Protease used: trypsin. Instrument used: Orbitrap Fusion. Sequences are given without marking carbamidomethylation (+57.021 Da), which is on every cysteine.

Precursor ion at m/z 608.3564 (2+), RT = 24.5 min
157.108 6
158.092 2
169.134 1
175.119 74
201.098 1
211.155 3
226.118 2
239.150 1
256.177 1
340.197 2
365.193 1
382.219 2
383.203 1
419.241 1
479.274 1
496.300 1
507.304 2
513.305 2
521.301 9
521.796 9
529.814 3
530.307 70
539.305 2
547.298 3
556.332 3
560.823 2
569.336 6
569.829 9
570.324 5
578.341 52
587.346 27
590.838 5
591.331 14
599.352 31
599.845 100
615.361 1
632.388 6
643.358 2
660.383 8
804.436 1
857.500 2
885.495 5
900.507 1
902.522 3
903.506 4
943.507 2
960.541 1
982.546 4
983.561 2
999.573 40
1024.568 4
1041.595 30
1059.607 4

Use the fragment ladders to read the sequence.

The neutral mass is 1214.698 Da for the 2+ precursor at m/z 608.3564.

The y series goes from the C-terminus, and its starting value is water plus a proton (19.018):
y1 175.119: +156.101 = R
y 556.332: +381.213 = an open gap
y 960.541: +404.209 = an open gap
y 1059.607: +99.066 = V
Step from the final y ion to the whole peptide (MH+): 156.10 = R

Here is the b series, read from the N-terminus and starting from a proton (1.007):
b2 256.177: +255.170 = perhaps R + V (order unknown)
b3 419.241: +163.064 = Y
b4 547.298: +128.057 = Q
b5 660.383: +113.085 = L/I
b7 885.495: +225.112 = perhaps P + Q (order unknown)
b8 1041.595: +156.100 = R
MH+ minus water minus the last b ion: 156.10 = R

What the steps support is RVYQL[gap 225.112]RR; they leave the rest open. Mass does not tell L from I, so L stands for either.

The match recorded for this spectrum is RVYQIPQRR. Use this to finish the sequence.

225.112: PQ, 225.111 by calculation
Peptide mass: 1214.700 Da (calculated).

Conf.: 0.99
Peak assignments: 157.108 (y1-H2O), 158.092 (y1-NH3), 175.119 (y1), 226.118 (internal PQ), 239.150 (b2-NH3), 256.177 (b2), 382.219 (internal PQR), 419.241 (b3), 521.301 (b8^2), 521.796 (y8-NH3^2), 530.307 (y8^2), 539.305 (y4-NH3), 547.298 (b4), 556.332 (y4), 599.352 (prec-H2O^2), 599.845 (prec-NH3^2), 632.388 (a5), 643.358 (b5-NH3), 660.383 (b5), 857.500 (a7), 885.495 (b7), 943.507 (y7-NH3), 960.541 (y7), 1024.568 (b8-NH3), 1041.595 (b8), 1059.607 (y8)